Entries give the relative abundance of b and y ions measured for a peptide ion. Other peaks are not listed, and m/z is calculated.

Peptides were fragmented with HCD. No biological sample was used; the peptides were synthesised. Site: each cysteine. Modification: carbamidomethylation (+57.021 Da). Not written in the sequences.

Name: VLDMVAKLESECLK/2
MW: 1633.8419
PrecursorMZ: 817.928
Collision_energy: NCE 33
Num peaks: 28
147.113 250 y1
213.160 212 b2
260.197 155 y2
328.187 999 b3
420.228 165 y3
459.227 317 b4
503.766 54 y8 2+
539.284 115 y9 2+
549.270 89 y4
558.296 145 b5
588.818 66 y10 2+
629.333 66 b6
636.302 250 y5
654.339 197 y11 2+
711.852 287 y12 2+
757.428 51 b7
765.345 324 y6
768.394 154 y13 2+
870.512 87 b8
878.429 519 y7
999.554 52 b9
1006.524 412 y8
1077.561 786 y9
1176.629 216 y10
1215.629 28 b11
1307.670 95 y11
1375.660 38 b12
1422.697 261 y12

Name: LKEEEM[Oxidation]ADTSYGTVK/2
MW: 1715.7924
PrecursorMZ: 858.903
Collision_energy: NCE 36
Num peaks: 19
147.113 999 y1
242.186 824 b2
246.181 559 y2
347.229 289 y3
371.229 816 b3
404.250 852 y4
500.271 175 b4
567.314 546 y5
654.346 629 y6
755.393 793 y7
776.349 182 b6
802.361 454 y14 2+
870.420 320 y8
941.457 494 y9
962.414 195 b8
1088.493 159 y10
1150.493 226 b10
1217.535 196 y11
1475.621 168 y13

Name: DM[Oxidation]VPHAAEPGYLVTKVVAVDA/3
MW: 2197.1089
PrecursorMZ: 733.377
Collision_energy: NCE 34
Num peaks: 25
205.082 999 y2
263.070 267 b2
304.150 70 y3
334.147 75 b6 2+
362.138 81 b3
375.187 29 y4
474.256 25 y5
511.224 68 b10 2+
589.345 36 y11 2+
592.756 215 b11 2+
596.250 69 b5
649.298 177 b12 2+
666.382 30 y13 2+
667.287 151 b6
698.832 62 b13 2+
738.324 164 b7
802.467 189 y8
862.937 202 b16 2+
867.367 520 b8
901.535 79 y9
912.472 65 b17 2+
1021.441 339 b10
1184.504 301 b11
1297.588 93 b12
1396.657 50 b13

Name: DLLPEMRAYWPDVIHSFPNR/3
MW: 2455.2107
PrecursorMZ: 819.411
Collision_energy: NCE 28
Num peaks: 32
175.119 76 y1
229.118 612 b2
342.202 139 b3
379.191 336 y6 2+
386.215 120 y3
435.733 90 y7 2+
485.267 117 y8 2+
533.283 121 y4
591.307 234 y10 2+
620.315 370 y5
638.313 16 b10 2+
684.346 49 y11 2+
757.374 419 y6
793.887 44 b13 2+
870.458 137 y7
918.959 89 b15 2+
926.476 40 b8
944.967 61 y15 2+
962.475 43 b16 2+
969.526 20 y8
1009.489 23 y16 2+
1058.015 999 y17 2+
1084.535 67 b18 2+
1084.553 67 y9
1089.540 138 b9
1114.557 106 y18 2+
1181.606 163 y10
1275.619 195 b10
1367.686 15 y11
1487.699 61 b12
1586.767 17 b13
1699.851 53 b14

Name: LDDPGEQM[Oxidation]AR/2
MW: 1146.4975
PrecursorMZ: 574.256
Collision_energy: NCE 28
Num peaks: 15
175.119 24 y1
229.118 146 b2
246.156 24 y2
344.145 228 b3
393.191 36 y3
402.687 999 y7 2+
460.201 458 y8 2+
517.714 33 y9 2+
521.250 108 y4
627.262 23 b6
650.293 42 y5
707.314 144 y6
804.367 412 y7
919.394 137 y8
1034.421 103 y9

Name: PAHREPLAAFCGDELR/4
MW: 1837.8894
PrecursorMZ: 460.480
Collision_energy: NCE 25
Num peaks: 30
169.097 9 b2
175.119 30 y1
266.640 14 y4 2+
288.203 92 y2
295.151 13 y5 2+
296.154 7 b5 2+
306.156 5 b3
315.175 4 b9 3+
344.680 9 b6 2+
364.198 5 b10 3+
375.166 68 y6 2+
401.222 42 b7 2+
417.246 142 y3
436.741 225 b8 2+
448.700 15 y7 2+
462.257 8 b4
472.259 999 b9 2+
532.273 153 y4
545.793 311 b10 2+
589.294 520 y5
591.300 36 b5
625.809 21 b11 2+
654.319 18 b12 2+
711.833 16 b13 2+
749.325 101 y6
801.437 5 b7
872.474 13 b8
896.393 4 y7
943.511 73 b9
1090.579 6 b10

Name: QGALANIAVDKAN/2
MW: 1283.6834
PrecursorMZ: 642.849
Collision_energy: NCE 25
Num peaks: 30
133.061 163 y1
186.087 201 b2
204.098 113 y2
257.124 469 b3
332.193 177 y3
370.208 251 b4
422.730 9 y8 2+
441.246 143 b5
447.220 482 y4
458.248 12 y9 2+
514.790 23 y10 2+
541.304 22 b11 2+
546.288 361 y5
550.309 23 y11 2+
555.289 69 b6
576.822 244 b12 2+
578.820 10 y12 2+
617.325 999 y6
668.373 102 b7
730.409 235 y7
739.410 56 b8
838.478 65 b9
844.452 419 y8
915.489 357 y9
953.505 37 b10
1028.573 167 y10
1081.600 19 b11
1099.611 54 y11
1152.637 21 b12
1156.632 38 y12

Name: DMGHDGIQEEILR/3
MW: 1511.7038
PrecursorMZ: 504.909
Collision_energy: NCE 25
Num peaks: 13
175.119 300 y1
247.075 103 b2
288.203 412 y2
363.647 124 b7 2+
394.219 127 y6 2+
401.287 421 y3
427.677 117 b8 2+
530.330 516 y4
613.203 233 b6
633.826 422 y11 2+
659.372 999 y5
726.288 580 b7
787.431 181 y6

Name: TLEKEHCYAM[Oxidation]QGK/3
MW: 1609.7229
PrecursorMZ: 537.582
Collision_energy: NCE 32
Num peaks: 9
147.113 161 y1
215.139 312 b2
505.713 109 y8 2+
550.265 253 y5
634.282 203 y10 2+
698.803 999 y11 2+
713.329 196 y6
755.345 205 y12 2+
873.359 190 y7

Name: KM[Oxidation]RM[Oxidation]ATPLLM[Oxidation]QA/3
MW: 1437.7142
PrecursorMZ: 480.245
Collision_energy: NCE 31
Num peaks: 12
218.114 96 y2
365.149 44 y3
376.183 92 b6 2+
424.710 73 b7 2+
432.239 175 b3
481.252 839 b8 2+
537.794 999 b9 2+
611.311 200 b10 2+
650.311 29 b5
751.359 80 b6
961.496 75 b8
1074.580 37 b9

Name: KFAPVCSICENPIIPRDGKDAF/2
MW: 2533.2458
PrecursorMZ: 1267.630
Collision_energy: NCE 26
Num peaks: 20
276.171 37 b2
347.208 72 b3
537.267 177 y5
543.329 77 b5
703.360 83 b6
903.476 127 b8
905.448 999 y8
996.469 71 y17 2+
999.500 217 b17 2+
1018.532 148 y9
1092.059 170 b19 2+
1094.530 679 y19 2+
1130.048 501 y20 2+
1149.572 771 b20 2+
1185.091 216 b21 2+
1192.549 137 b10
1203.583 282 y21 2+
1228.668 246 y11
1306.592 129 b11
1342.711 73 y12

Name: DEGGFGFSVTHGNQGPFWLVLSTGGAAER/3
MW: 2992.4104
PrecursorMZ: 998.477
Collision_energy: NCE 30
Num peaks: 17
175.119 113 y1
245.077 53 b2
359.120 50 b4
446.236 31 y4
503.257 138 y5
560.279 371 y6
661.326 262 y7
748.358 891 y8
861.442 999 y9
960.511 609 y10
960.919 103 b18 2+
999.003 198 y19 2+
1017.461 38 b19 2+
1073.595 346 y11
1259.674 44 y12
1433.608 43 b14
1490.630 56 b15

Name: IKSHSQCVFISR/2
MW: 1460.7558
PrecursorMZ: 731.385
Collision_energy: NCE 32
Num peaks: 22
175.119 164 y1
242.186 125 b2
262.151 141 y2
329.218 62 b3
375.235 67 y3
466.277 87 b4
522.303 166 y4
553.309 28 b5
567.280 552 y9 2+
610.796 764 y10 2+
621.372 91 y5
674.843 559 y11 2+
681.368 26 b6
781.403 226 y6
841.398 24 b7
909.461 358 y7
940.467 98 b8
996.493 999 y8
1087.535 51 b9
1133.552 263 y9
1200.619 45 b10
1220.584 585 y10

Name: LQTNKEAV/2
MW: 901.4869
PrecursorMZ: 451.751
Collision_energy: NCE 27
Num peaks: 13
118.086 136 y1
189.123 126 y2
242.150 445 b2
343.198 52 b3
357.693 39 b6 2+
393.211 72 b7 2+
395.209 89 y7 2+
446.261 53 y4
560.304 108 y5
661.352 999 y6
714.378 122 b6
785.415 153 b7
789.410 109 y7